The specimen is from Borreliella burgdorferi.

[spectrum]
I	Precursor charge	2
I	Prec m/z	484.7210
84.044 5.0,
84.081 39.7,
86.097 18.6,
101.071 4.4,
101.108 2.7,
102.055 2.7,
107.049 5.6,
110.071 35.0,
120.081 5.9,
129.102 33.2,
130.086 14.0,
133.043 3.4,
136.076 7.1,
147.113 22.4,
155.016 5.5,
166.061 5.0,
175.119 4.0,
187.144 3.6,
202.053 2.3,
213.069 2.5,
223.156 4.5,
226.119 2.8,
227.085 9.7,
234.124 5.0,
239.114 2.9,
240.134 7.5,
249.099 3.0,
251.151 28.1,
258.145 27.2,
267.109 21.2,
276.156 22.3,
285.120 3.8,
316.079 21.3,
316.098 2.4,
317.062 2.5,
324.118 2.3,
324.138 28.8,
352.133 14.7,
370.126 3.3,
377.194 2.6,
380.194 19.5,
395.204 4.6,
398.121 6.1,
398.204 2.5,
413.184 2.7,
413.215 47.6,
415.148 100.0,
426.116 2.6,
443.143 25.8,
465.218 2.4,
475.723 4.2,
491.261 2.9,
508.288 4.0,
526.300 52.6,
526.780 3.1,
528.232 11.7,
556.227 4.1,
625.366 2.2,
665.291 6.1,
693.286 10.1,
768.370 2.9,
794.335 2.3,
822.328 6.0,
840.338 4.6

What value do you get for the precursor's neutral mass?
967.427 Da [(m/z − 1.00728) × 2].

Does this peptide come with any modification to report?
Yes, this peptide has acetylation on the N-terminus and phosphorylation on S5.

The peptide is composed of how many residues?
The peptide is 7 residues long.

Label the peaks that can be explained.
147.113 -> y1 +K | 276.156 -> y2 +E | 285.120 -> b2 +[Acetyl]-QN | 413.215 -> b3 +K | 526.300 -> b4 +I | 129.102 -> y1-18 | 130.086 -> y1-17 | 258.145 -> y2-18 | 267.109 -> b2-18 | 395.204 -> b3-18 | 508.288 -> b4-18 | 475.723 -> parent-18^2+ | 84.044 -> imm(E-18) | 84.081 -> imm(K-17) | 86.097 -> imm(L/I) | 101.071 -> imm(Q) | 101.108 -> imm(K) | 102.055 -> imm(E)

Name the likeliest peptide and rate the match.
1) [Acetyl]-QNKIS[Phospho]EK [highly likely]